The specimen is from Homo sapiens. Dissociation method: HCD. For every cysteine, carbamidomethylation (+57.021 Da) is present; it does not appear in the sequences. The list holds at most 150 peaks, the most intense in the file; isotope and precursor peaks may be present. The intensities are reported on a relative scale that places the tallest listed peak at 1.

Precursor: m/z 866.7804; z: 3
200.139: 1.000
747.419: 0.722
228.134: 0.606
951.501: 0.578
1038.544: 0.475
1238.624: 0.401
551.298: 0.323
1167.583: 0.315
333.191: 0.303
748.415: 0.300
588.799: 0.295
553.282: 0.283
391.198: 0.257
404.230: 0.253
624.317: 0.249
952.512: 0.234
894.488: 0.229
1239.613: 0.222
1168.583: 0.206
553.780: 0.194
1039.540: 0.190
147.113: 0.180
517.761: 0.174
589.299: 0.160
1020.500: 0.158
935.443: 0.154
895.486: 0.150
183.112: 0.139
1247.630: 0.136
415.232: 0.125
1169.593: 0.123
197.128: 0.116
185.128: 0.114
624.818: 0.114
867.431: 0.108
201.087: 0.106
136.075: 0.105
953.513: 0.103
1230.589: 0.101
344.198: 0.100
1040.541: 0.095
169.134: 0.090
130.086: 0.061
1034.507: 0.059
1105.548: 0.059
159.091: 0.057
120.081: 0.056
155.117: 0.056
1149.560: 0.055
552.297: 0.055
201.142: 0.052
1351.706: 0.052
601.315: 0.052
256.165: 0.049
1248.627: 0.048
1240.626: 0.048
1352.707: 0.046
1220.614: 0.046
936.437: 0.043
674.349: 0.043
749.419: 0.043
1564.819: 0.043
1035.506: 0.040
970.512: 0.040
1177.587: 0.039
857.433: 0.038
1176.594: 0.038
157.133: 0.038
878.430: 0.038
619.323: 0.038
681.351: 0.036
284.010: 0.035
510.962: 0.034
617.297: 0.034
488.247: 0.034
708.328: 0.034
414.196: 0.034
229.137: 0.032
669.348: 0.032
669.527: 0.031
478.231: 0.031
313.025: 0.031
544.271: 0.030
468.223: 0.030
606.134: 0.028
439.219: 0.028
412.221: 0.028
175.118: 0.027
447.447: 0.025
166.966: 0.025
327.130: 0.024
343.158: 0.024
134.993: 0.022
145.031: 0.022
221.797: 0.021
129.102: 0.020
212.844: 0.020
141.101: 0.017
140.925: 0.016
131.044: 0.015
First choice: NIYSTLNEVAAALAESGFPVFAWK, confident, 99%
Modifications: none; Elemental formula: C122H180N28O35; Mass error: +1.1 ppm; Intensity explained: 72%; Bond coverage: 18 of 23; Organism: Homo sapiens; Neutral mass: 2597.319 Da
Assignments:
147.113: y_1
333.191: y_2
404.230: y_3
551.298: y_4
747.419: y_6
894.488: y_7
951.501: y_8
1038.544: y_9
1167.583: y_10
1238.624: y_11
1351.706: y_12
1564.819: y_15
228.134: b_2
391.198: b_3
478.231: b_4
935.443: b_8
1034.507: b_9
1105.548: b_10
1176.594: b_11
1247.630: b_12
129.102: y_1-H2O
130.086: y_1-NH3
1149.560: y_10-H2O
1220.614: y_11-H2O
1177.587: y_22-NH3++
674.349: b_6-H2O
1230.589: b_12-NH3
200.139: a_2
157.133: int(AL-CO)
169.134: int(PV-CO)
185.128: int(AL)
197.128: int(PV)
201.087: int(AE)
256.165: int(AAL)
344.198: int(FPV)
414.196: int(NEVA)
415.232: int(PVFA)
601.315: int(PVFAW)
120.081: F immonium
136.075: Y immonium
159.091: W immonium
201.142: a_2 iso1
229.137: b_2 iso1
552.297: y_4 iso1
895.486: y_7 iso1
952.512: y_8 iso1
953.513: y_8 iso2
1035.506: b_9 iso1
1039.540: y_9 iso1
1040.541: y_9 iso2
1168.583: y_10 iso1
1169.593: y_10 iso2
1248.627: b_12 iso1
1352.707: y_12 iso1